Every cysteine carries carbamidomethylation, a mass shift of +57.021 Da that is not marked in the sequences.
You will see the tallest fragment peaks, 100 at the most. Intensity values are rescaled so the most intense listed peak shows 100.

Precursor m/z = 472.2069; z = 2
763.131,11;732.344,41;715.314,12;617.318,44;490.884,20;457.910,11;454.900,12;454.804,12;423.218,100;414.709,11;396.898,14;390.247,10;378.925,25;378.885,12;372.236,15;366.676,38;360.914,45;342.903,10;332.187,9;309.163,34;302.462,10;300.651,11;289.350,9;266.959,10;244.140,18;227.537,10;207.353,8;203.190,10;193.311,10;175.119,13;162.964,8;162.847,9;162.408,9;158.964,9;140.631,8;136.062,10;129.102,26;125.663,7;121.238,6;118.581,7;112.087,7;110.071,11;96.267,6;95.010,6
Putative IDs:
#1 IDNMKS(+79.97)R | 0.99
PTMs: phosphorylation on S6
Precursor error: -0.2 ppm
Bond coverage: 2 of 6
Observed mass: 942.399 Da
Peak assignments: 112.087 [imm(R-NH3)], 175.119 [y1], 244.140 [y2-H3PO4], 309.163 [y5-H3PO4^2], 366.676 [y6-H3PO4^2], 372.236 [y3-H3PO4], 423.218 [p-H3PO4^2], 617.318 [y5-H3PO4], 715.314 [y5], 732.344 [y6-H3PO4]

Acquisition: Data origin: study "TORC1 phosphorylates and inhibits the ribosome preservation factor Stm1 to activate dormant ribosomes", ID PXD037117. Species in the dataset: Saccharomyces cerevisiae and Homo sapiens. Instrument: Orbitrap Fusion Lumos.